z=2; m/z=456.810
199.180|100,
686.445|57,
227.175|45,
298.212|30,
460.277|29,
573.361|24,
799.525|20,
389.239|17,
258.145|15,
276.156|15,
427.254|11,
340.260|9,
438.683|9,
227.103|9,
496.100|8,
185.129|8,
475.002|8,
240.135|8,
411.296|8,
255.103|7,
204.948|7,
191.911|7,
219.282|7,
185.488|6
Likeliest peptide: LLLLALEK (prob. 90%); ILLIALEK (prob. 10%)
I/L variants: identical fragment masses.
PTMs: none
Intensity explained: 84%
Bonds covered: 6 of 7
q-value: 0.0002
Measured neutral mass: 911.605 Da
Order not shown by the fragments: E7-K8
Fragment ions (best match): 185.129: int(LA), 199.180: a2, 227.175: b2, 258.145: y2-H2O, 276.156: y2, 298.212: int(LLA), 340.260: b3, 389.239: y3, 411.296: int(LLLA), 427.254: int(LALE), 460.277: y4, 573.361: y5, 686.445: y6, 799.525: y7

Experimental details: Source species: Chlorobaculum tepidum TLS. The sample: material: extracellular sulfur globules; time: 20 hours post incubation. Proteolysis: trypsin. The data were collected using HCD fragmentation.